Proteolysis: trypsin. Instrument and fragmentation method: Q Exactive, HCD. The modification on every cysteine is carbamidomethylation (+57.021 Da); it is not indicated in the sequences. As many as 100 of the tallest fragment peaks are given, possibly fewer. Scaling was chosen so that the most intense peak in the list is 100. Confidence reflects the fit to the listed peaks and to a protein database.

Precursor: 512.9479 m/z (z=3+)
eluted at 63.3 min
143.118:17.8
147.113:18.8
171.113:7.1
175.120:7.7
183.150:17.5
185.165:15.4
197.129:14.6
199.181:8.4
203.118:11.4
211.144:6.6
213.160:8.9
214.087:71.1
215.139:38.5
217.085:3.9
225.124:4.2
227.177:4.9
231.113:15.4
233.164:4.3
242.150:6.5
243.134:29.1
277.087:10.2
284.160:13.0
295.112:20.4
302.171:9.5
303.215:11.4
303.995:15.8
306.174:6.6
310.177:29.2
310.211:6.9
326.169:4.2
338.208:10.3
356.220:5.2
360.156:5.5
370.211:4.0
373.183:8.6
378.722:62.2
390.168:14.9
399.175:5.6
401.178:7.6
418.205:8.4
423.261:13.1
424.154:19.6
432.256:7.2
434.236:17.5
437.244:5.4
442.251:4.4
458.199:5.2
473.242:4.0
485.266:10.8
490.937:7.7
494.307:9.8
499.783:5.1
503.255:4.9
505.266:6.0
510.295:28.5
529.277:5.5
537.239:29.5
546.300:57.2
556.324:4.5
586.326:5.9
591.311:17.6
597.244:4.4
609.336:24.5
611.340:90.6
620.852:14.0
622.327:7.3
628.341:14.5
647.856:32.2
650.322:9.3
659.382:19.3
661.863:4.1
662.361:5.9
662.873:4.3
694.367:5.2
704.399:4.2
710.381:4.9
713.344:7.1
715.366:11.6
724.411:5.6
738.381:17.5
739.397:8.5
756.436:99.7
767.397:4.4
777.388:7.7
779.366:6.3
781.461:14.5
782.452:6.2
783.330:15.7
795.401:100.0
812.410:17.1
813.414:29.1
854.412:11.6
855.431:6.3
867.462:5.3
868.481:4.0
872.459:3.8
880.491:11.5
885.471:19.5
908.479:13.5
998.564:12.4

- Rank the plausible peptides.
  ELIRDEGITSLYK (prob. 0.99)

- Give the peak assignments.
  y1 (147.113), a2 (215.139), b2-H2O (225.124), b2 (243.134), int(ITS-H2O) (284.160), int(ITS) (302.171), y5(2+) (306.174), y2 (310.177), b3-H2O (338.208), b3 (356.220), int(RDE) (401.178), y3 (423.261), int(RDEG) (458.199), b4-H2O (494.307), b9-H2O(2+) (505.266), y4 (510.295), y10(2+) (591.311), b5-H2O (609.336), y5 (611.340), y11(2+) (647.856), y12(2+) (704.399), b6-H2O (738.381), b7-H2O (795.401), b7 (813.414), b8-H2O (908.479)
Probably mixed in: FM[+15.9949]ELLEPLNERK, 3+, precursor 512.27. Ions: b2 (295.112), y2 (303.215), b3 (424.154), y3 (432.256), b4 (537.239), y4 (546.300), b5 (650.322), y5 (659.382), y6 (756.436), b6 (779.366), y8 (998.564)